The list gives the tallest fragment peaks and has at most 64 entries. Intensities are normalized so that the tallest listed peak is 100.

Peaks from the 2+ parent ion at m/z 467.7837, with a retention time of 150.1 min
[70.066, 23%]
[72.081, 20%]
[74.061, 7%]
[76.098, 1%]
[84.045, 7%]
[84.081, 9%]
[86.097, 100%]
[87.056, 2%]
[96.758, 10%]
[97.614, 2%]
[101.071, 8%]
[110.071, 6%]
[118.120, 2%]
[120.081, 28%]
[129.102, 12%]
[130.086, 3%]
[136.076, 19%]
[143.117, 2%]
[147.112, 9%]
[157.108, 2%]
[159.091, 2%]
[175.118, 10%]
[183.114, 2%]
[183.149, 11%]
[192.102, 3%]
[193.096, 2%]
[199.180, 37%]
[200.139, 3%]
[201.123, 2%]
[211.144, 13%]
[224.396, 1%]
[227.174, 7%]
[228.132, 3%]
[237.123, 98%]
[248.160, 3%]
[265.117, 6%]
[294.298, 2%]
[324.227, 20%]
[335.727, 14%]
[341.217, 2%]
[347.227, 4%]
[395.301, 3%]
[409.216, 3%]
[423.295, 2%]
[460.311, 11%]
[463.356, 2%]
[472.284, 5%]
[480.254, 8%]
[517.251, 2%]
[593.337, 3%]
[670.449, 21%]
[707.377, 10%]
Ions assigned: 147.112: y1 +K; 248.160: y2 +T; 347.227: y3 +V; 460.311: y4 +L; 670.449: y6 +PL; 335.727: y6++; 265.117: b2 +TY; 129.102: y1-H2O; 130.086: y1-NH3; 74.061: a1; 237.123: a2; 183.114: internal VT-H2O; 183.149: internal PL-CO; 199.180: internal LL-CO; 201.123: internal VT; 211.144: internal PL; 227.174: internal LL; 324.227: internal PLL; 423.295: internal PLLV; 70.066: Imm-P; 72.081: Imm-V; 84.081: Imm-K-NH3; 86.097: Imm-L/I; 136.076: Imm-Y
Candidate peptides:
  TYPLLVTK - near certain
Modified residues: none | Formula: C45H75N9O12 | Calculated monoisotopic mass: 933.5535 Da | Precursor error: -0.7 ppm | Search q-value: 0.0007 | From protein: Tr-type G domain-containing protein (TRIADDRAFT_22861, B3RQS2) | Measured neutral mass: 933.553 Da

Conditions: Source species: Trichoplax sp. H2. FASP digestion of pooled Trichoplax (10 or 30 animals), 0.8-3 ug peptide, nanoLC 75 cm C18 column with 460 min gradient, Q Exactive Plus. Protein digestion was performed with trypsin. How were the ions fragmented? By HCD.